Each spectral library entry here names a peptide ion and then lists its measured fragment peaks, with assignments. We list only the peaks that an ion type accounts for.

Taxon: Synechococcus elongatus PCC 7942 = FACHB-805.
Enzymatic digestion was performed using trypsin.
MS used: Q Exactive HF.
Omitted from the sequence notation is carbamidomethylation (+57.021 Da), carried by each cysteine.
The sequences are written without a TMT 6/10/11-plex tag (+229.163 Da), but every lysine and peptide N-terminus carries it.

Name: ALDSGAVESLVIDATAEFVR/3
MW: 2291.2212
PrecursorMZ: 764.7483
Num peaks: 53
112.09 2 imm R-NH3
120.08 13 imm F
143.12 4 internal-AV-CO
155.08 3 internal-AT-H2O
158.09 5 y1-NH3
171.11 4 internal-AV
173.09 5 internal-AT
173.13 4 internal-SL-CO
175.12 31 y1
183.11 3 internal-SL-H2O
185.16 9 internal-LV-CO
199.07 10 internal-ES-H2O
201.09 4 internal-AE
201.12 8 internal-SL
213.16 4 internal-LV
217.08 3 internal-ES
229.12 12 internal-LD
230.17 23 tag ion
249.12 4 internal-EF-CO
257.16 5 y2-NH3
274.19 5 y2
277.12 4 internal-EF
300.16 3 internal-AVE
301.21 5 b1
302.13 2 internal-TAE
328.19 7 internal-VID
348.15 2 internal-AEF
404.23 5 y3-NH3
414.29 5 b2
421.26 14 y3
529.32 15 b3
550.30 7 y4
616.35 5 b4
621.34 8 y5
655.36 3 b5-H2O
673.37 31 b5
716.41 12 a6
722.38 13 y6
726.39 3 b6-H2O
744.41 100 b6
775.41 4 y7-H2O
793.42 29 y7
815.48 3 a7
843.48 28 b7
908.45 29 y8
972.52 12 b8
1021.53 34 y9
1041.54 34 b9-H2O
1059.55 13 b9
1120.60 17 y10
1154.63 4 b10-H2O
1172.64 3 b10
1320.72 3 y12
Probability: 0.99

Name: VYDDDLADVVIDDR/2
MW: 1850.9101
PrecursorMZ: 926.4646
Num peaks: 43
112.09 7 imm R-NH3
136.08 11 imm Y
157.11 3 y1-H2O
158.09 12 y1-NH3
175.12 78 y1
187.07 3 internal-AD
199.14 2 internal-VV
201.12 3 internal-DL-CO
215.10 2 internal-DV
229.12 3 internal-DL
230.17 100 tag ion
273.12 7 y2-NH3
286.14 3 internal-ADV
290.15 76 y2
300.16 4 internal-DLA
301.24 27 a1
329.24 30 b1
388.15 5 y3-NH3
405.17 6 y3
415.18 2 internal-DDLA
464.31 2 a2
492.30 7 b2
501.23 3 y4-NH3
509.15 3 internal-YDDD
518.26 4 y4
607.33 14 b3
617.33 3 y5
716.39 24 y6
722.36 11 b4
831.42 2 y7
837.38 27 b5
902.46 2 y8
950.47 6 b6
1015.54 11 y9
1021.50 5 b7
1130.57 7 y10
1136.53 24 b8
1235.59 5 b9
1245.60 5 y11
1246.60 5 y11 13C
1334.67 2 b10
1523.69 4 y13
1524.69 6 y13 13C
Probability: 0.99

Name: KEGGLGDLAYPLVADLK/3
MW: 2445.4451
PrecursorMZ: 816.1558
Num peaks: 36
136.08 18 imm Y
157.13 4 internal-LA-CO
183.15 18 internal-PL-CO
185.13 5 internal-LA
187.07 3 internal-EG
211.14 18 internal-PL
230.17 28 tag ion
233.13 2 internal-YP-CO
261.12 2 internal-YP
286.14 2 internal-LGD
310.21 5 internal-PLV
358.74 2 b2^2
376.28 21 y1
415.76 2 b4^2
472.30 3 b5^2
489.36 33 y2
496.28 3 internal-PLVAD
500.81 3 b6^2
558.33 100 b7^2
587.43 3 b1
604.39 14 y3
614.87 36 b8^2
650.39 39 b9^2
675.42 23 y4
716.47 2 b2
731.92 9 b10^2
774.49 14 y5
887.58 5 y6
984.63 22 y7
1115.65 14 b7
1147.69 2 y8
1228.73 5 b8
1271.77 2 a9
1299.77 9 b9
1434.84 4 a10
1462.83 3 b10
Probability: 0.99

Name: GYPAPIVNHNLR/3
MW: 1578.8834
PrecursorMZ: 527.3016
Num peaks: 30
110.07 92 imm H
112.09 14 imm R-NH3
136.08 77 imm Y
141.10 6 internal-PA-CO
158.09 23 y1-NH3
169.10 5 internal-PA
175.12 89 y1
183.15 28 internal-PI-CO
211.14 14 internal-PI
230.17 72 tag ion
252.11 12 internal-NH
270.16 5 y4^2
287.19 14 b1
288.20 9 y2
385.22 5 y3-NH3
402.25 11 y3
422.26 21 a2
450.26 100 b2
539.31 13 y4
547.31 10 b3
590.35 21 a4
618.35 95 b4
636.32 7 y5-NH3
653.35 26 y5
735.39 6 y6-NH3
752.42 31 y6
800.49 5 a6
828.48 6 b6
865.50 10 y7
962.55 16 y8
Probability: 0.99

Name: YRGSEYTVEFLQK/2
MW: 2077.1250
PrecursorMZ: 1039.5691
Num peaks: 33
112.09 9 imm R-NH3
120.08 30 imm F
230.17 100 tag ion
365.24 4 a1
376.28 44 y1
393.23 7 b1
487.31 6 y2-NH3
504.33 25 y2
532.31 4 b2-NH3
549.33 9 b2
617.42 14 y3
657.83 9 b9^2
731.37 4 b10^2
731.87 6 b10^2 13C
764.49 15 y4
794.44 7 a5
805.40 7 b5-NH3
822.43 10 b5
893.53 8 y5
1031.06 26 prec-NH3^2
1031.56 51 prec-NH3^2 13C
1069.52 7 b7-NH3
1256.71 4 y8
1257.71 5 y8 13C
1286.66 7 a9
1287.66 9 a9 13C
1297.63 7 b9-NH3
1314.65 12 b9
1529.81 4 y11
1530.81 6 y11 13C
1557.78 4 b11-NH3
1702.87 4 b12
1703.87 8 b12 13C
Probability: 0.99